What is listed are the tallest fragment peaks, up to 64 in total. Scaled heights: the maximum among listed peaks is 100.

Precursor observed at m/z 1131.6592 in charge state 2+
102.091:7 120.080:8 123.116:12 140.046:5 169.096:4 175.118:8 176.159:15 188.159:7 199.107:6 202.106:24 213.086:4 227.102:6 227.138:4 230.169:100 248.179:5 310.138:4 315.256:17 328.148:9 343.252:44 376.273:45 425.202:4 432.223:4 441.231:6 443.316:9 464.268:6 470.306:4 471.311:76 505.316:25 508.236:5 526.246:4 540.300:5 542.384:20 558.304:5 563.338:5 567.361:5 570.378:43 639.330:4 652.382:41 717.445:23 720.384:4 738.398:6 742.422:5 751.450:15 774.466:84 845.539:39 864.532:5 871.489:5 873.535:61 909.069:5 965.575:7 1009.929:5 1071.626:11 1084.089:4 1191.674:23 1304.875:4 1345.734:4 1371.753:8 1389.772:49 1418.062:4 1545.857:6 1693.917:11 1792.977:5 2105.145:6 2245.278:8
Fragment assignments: 120.080 imm(F); 199.107 int PT; 227.102 int PE; 230.169 cleaved tag; 310.138 int TPE-H2O; 315.256 a1; 328.148 int TPE; 343.252 b1; 376.273 y1; 425.202 int PTPE; 432.223 int QVFG; 441.231 int PETL; 443.316 a2; 471.311 b2; 505.316 y2; 526.246 int PTPET; 540.300 int PETLV; 542.384 a3; 570.378 b3; 639.330 int PTPETL; 652.382 y3; 717.445 b4; 751.450 y4; 774.466 b5; 845.539 a6; 864.532 y5; 873.535 b6; 965.575 y6; 1071.626 b8; 1191.674 y8; 1371.753 y10-H2O; 1389.772 y10; 1545.857 y12
Candidates: {"[+229.1629]-LQVFGVPTPETLVFEK[+229.1629]": "very strong, 99%"}
Modified residues: a TMT 6/10/11-plex tag on the N-terminus and a TMT 6/10/11-plex tag on K16
Calculated monoisotopic mass: 2261.3077 Da
Error: -1.7 ppm
Share of listed intensity explained: 80%
Bonds covered: 13 of 15
Protein: VWFD domain-containing protein (NEMVEDRAFT_v1g202972, A7RW05)
Location: 668-683
Organism: Nematostella vectensis
Observed mass: 2261.304 Da

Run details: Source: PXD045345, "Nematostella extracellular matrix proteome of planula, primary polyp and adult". The sample under study is from Nematostella vectensis. The study defines the extracellular matrix proteome (matrisome) of the sea anemone Nematostella vectensis and how it changes across life stages. Decellularized mesoglea from planula larvae (3 dpf), primary polyps (10 dpf) and adults was analysed in biological triplicates by TMT9plex quantitative proteomics with high pH fractionation. Sample conditions: material: decellularized mesoglea (extracellular matrix). The protein sample was treated with trypsin for digestion. Acquisition instrument: Q Exactive.